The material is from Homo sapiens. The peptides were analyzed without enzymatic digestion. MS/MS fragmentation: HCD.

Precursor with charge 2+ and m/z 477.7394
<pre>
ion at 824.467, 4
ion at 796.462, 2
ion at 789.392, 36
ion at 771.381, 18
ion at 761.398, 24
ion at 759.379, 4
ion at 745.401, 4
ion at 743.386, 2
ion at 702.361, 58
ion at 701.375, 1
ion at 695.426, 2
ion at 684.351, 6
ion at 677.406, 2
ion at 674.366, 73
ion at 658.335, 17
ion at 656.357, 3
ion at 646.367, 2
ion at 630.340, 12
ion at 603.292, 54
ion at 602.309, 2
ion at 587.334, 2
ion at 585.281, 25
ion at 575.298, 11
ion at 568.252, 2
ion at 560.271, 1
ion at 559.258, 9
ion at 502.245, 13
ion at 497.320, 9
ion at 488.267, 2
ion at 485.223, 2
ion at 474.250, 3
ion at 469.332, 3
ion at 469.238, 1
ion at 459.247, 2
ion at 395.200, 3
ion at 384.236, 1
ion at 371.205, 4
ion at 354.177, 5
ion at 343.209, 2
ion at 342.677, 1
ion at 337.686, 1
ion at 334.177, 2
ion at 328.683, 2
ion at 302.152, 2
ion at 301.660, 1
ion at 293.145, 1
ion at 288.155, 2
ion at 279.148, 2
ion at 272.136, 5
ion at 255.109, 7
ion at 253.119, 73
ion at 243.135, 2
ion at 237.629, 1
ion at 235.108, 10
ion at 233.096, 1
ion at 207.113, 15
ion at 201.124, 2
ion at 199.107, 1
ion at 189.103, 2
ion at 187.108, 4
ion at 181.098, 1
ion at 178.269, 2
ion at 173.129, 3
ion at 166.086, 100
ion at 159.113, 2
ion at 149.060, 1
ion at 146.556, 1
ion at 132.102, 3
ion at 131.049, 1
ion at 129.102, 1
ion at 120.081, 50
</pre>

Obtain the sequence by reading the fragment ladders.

The neutral mass is 953.464 Da for the 2+ precursor at m/z 477.7394.

Here is the b series, read from the N-terminus and starting from a proton (1.007):
b2 272.136: +271.129 = tentatively D + R, order unknown
b3 371.205: +99.069 = V
b4 502.245: +131.040 = M
b5 603.292: +101.047 = T
b6 702.361: +99.069 = V
b7 789.392: +87.031 = S
End of the b ladder to MH+ - H2O: 147.07 = F

Reading, N- to C-terminus: <gap 271.129>VMTVSF (unresolved stretches are given as masses).

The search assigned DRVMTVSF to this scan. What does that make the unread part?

Gap 271.129 -> DR (271.128)
The peptide's calculated mass is 953.464 Da.

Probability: 99%
Fragment matches: immonium F = 120.081 | int. VS-CO = 159.113 | y1 = 166.086 | int. TV-CO = 173.129 | int. VS = 187.108 | int. TV = 201.124 | int. MT = 233.096 | y2-H2O = 235.108 | y2 = 253.119 | b2-NH3 = 255.109 | b2 = 272.136 | int. TVS = 288.155 | b5-H2O^2+ = 293.145 | b5^2+ = 302.152 | y3-H2O = 334.177 | b6-H2O^2+ = 342.677 | a3 = 343.209 | b3-NH3 = 354.177 | b3 = 371.205 | b7^2+ = 395.200 | a4 = 474.250 | b4-NH3 = 485.223 | int. RVMT = 488.267 | b4 = 502.245 | a5 = 575.298 | b5-H2O = 585.281 | b5 = 603.292 | a6 = 674.366 | b6-H2O = 684.351 | b6 = 702.361 | a7 = 761.398 | b7-H2O = 771.381 | b7 = 789.392